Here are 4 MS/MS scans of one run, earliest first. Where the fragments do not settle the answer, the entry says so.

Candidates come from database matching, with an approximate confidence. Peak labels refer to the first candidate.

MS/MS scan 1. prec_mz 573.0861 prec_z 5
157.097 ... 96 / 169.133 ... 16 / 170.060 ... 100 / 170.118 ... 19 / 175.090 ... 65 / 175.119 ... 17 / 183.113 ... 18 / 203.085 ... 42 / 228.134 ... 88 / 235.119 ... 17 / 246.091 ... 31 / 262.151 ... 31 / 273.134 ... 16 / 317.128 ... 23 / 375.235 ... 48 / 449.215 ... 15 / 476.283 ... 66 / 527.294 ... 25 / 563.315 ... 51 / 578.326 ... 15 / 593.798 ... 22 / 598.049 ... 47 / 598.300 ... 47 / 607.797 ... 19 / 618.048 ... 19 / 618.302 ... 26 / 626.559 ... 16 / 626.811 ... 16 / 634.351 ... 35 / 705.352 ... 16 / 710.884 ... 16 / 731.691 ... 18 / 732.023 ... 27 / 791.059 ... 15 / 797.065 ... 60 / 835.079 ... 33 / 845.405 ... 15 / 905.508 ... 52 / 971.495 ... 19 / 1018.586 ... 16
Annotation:
  175.119 y1
  262.151 y2
  375.235 y3
  476.283 y4
  563.315 y5
  634.351 y6
  905.508 y8
  1018.586 y9
  578.326 y10^2+
  710.884 y12^2+
  157.097 b2
  228.134 b3
  317.128 int AMN
  449.215 int PVDH
Candidate sequences:
1. GVAMNPVDHPHGGGNHQHIGK(+86.04)ASTISR isolated at M+1 | about even, 40%
2. something else | about even, 60%

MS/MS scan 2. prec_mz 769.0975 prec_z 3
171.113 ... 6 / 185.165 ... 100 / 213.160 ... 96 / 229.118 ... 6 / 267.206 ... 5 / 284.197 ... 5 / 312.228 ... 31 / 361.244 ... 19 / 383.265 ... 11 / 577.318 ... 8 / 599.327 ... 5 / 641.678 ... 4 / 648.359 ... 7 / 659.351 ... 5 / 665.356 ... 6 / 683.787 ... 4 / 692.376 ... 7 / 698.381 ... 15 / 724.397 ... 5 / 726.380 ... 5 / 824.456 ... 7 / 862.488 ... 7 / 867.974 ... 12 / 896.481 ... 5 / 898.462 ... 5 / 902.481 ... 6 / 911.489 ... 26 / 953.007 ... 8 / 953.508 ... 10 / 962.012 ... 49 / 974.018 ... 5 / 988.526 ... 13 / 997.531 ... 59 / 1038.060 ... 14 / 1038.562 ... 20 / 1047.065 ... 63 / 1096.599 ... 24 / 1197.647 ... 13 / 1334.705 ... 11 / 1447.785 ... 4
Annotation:
  361.244 y2
  577.318 y4
  648.359 y5
  862.488 y7
  1096.599 y9
  1197.647 y10
  599.327 y10^2+
  1334.705 y11
  1447.785 y12
  724.397 y12^2+
  824.456 y14^2+
  867.974 y15^2+
  911.489 y16^2+
  962.012 y17^2+
  997.531 y18^2+
  665.356 y18^3+
  1047.065 y19^2+
  698.381 y19^3+
  213.160 b2
  312.228 b3
  383.265 b4
  902.481 y16-H2O^2+
  953.007 y17-H2O^2+
  953.508 y17-NH3^2+
  988.526 y18-H2O^2+
  1038.060 y19-H2O^2+
  185.165 a2
  171.113 int VA
  284.197 int IVA
  1038.562 y19-H2O^2+ isotope
Candidate sequences:
1. VIVATSSSLLHTPHTLASEK(+86.04)K | about even, 55%
2. VIVATSSSLIHTPHTLASEK(+86.04)K | less likely, 30%
3. something else | less likely, 15%

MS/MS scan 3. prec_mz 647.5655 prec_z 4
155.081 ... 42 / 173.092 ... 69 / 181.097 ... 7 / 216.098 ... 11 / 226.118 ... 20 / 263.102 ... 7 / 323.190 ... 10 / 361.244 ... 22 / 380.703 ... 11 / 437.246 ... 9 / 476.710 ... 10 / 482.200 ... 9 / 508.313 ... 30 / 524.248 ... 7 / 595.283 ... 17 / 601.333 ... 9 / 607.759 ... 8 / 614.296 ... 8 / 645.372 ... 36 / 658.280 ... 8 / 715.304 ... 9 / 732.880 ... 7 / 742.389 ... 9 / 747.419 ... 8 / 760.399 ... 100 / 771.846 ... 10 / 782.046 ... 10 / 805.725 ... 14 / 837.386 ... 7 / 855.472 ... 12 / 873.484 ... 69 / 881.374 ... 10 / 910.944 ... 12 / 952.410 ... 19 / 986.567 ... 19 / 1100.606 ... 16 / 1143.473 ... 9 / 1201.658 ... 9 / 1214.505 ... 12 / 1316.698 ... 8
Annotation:
  361.244 y2
  508.313 y3
  645.372 y4
  323.190 y4^2+
  760.399 y5
  380.703 y5^2+
  873.484 y6
  437.246 y6^2+
  986.567 y7
  1100.606 y8
  1201.658 y9
  601.333 y9^2+
  910.944 y15^2+
  782.046 y20^3+
  805.725 y21^3+
  173.092 b2
  742.389 y5-H2O
  855.472 y6-H2O
  155.081 b2-H2O
  226.118 b3-H2O
  216.098 int TN
  263.102 int DF
  614.296 int DHFK(+86.04)
Candidate sequences:
1. ATAGDTHLGGQDFDTNLLDHFK(+86.04)K | highly likely, 90%
Modified residues: hydroxyisobutyrylation on K22; Formula: C113H171N31O39; Precursor mass error: -0.8 ppm; Explained intensity: 77%

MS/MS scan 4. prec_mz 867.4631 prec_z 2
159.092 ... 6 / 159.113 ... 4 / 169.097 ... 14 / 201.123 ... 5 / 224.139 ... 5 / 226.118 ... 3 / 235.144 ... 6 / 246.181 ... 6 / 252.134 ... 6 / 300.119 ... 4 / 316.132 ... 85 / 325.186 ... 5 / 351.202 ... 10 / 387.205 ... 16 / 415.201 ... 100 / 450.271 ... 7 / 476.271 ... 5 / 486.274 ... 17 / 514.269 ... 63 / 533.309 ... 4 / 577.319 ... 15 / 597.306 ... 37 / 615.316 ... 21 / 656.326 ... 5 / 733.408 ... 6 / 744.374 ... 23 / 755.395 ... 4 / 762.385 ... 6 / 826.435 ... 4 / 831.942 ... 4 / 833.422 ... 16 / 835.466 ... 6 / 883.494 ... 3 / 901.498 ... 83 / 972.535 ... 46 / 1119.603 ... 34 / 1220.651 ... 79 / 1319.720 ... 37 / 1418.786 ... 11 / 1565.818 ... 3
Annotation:
  246.181 y2
  476.271 y4
  577.319 y5
  733.408 y7
  901.498 y9
  972.535 y10
  1119.603 y11
  1220.651 y12
  1319.720 y13
  415.201 b4
  514.269 b5
  615.316 b6
  762.385 b7
  833.422 b8
  883.494 y9-H2O
  351.202 b4-CH4SO
  450.271 b5-CH4SO
  597.306 b6-H2O
  744.374 b7-H2O
  387.205 a4
  486.274 a5
  835.466 p-CH4SO^2+
  169.097 int AP
  201.123 int VT
  226.118 int PAG
  325.186 int PAGV
Candidate sequences:
1. PGM(+15.99)IVTFAPAGVTTEVK | highly likely, 95%
Modified residues: oxidation on M3; Formula: C78H128N18O24S; Precursor mass error: +2.7 ppm; Explained intensity: 81%

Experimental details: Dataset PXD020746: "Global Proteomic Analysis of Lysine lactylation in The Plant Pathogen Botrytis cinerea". Sample details: organism: Botrytis cinerea; strain: B05.10; material: mycelium; genotype: wild type; medium: YEPD; extract: anti-lactyllysine enriched tryptic peptides. Digestion protease: trypsin. How were the spectra acquired? On Q Exactive HF, using HCD.